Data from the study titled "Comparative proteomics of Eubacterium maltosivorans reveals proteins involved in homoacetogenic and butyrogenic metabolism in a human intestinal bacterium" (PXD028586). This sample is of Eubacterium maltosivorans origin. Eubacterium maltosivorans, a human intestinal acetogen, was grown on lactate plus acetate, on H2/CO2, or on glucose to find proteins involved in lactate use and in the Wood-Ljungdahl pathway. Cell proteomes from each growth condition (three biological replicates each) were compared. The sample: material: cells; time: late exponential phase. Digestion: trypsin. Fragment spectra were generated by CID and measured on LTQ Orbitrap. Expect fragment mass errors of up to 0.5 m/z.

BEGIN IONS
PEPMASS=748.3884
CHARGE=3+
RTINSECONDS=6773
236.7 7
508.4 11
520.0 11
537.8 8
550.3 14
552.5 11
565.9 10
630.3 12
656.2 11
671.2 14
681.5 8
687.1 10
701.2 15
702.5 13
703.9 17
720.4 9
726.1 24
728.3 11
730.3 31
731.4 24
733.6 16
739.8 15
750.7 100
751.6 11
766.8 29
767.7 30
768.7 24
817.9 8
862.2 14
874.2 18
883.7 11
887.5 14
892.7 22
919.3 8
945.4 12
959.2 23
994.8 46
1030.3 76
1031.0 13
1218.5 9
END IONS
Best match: ALAAGIEDVVFDRGGYIYTGR
ID confidence: 90%
Elemental formula: C101H155N27O31
Mass error: +2.3 ppm
Bonds covered: 5 of 20
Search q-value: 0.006
Protein: Large ribosomal subunit protein uL18 (rplR, A0A4P9C8C1)
Taxon: Eubacterium maltosivorans
Precursor neutral mass: 2242.143 Da
Ion assignments:
687.1,y19+++
702.5,y12++
817.9,b16++
874.2,y15++ or b17++
959.2,y17++
994.8,y18++
1030.3,y19++